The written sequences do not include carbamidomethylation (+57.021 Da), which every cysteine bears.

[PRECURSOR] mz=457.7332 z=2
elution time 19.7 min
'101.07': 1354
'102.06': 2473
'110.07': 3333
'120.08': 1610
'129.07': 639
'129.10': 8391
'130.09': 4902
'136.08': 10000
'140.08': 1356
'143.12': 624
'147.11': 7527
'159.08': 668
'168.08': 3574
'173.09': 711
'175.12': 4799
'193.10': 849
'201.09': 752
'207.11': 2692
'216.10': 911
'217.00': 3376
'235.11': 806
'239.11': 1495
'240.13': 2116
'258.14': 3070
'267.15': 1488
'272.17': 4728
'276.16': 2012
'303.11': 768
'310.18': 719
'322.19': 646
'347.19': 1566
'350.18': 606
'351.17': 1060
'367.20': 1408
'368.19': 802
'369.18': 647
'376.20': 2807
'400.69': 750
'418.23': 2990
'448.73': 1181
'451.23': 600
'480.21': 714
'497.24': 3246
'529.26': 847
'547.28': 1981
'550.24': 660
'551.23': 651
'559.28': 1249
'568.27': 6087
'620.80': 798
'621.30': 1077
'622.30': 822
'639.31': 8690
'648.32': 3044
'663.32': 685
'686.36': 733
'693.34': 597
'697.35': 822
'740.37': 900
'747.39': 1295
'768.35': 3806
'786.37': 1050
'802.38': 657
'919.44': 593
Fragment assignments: 147.11: y1+ +K; 276.16: y2+ +E; 347.19: y3+ +A; 547.28: y5+ +AE; 240.13: b2+ +(pyro)-QK; 368.19: b3+ +Q; 568.27: b5+ +AE; 639.31: b6+ +A; 768.35: b7+ +E; 129.10: y1-H2O+; 130.09: y1-NH3+; 258.14: y2-H2O+; 529.26: y5-H2O+; 350.18: b3-H2O+; 351.17: b3-NH3+; 621.30: b6-H2O+; 448.73: precursor-H2O++; 101.07: imm Q; 102.06: imm E
Peptide: (pyro)-QKQAEAEK, probability 0.60 or (pyro)-QKAQEAEK, probability 0.15
The peaks leave doubt about the order of one residue pair.
Precursor neutral mass: 913.452 Da

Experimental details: The sample analysed here came from Homo sapiens. The sample: material: brain tissue; clinical group: idiopathic Parkinson's disease. Protein digestion was performed with trypsin. Instrument and fragmentation method: Q Exactive HF, HCD.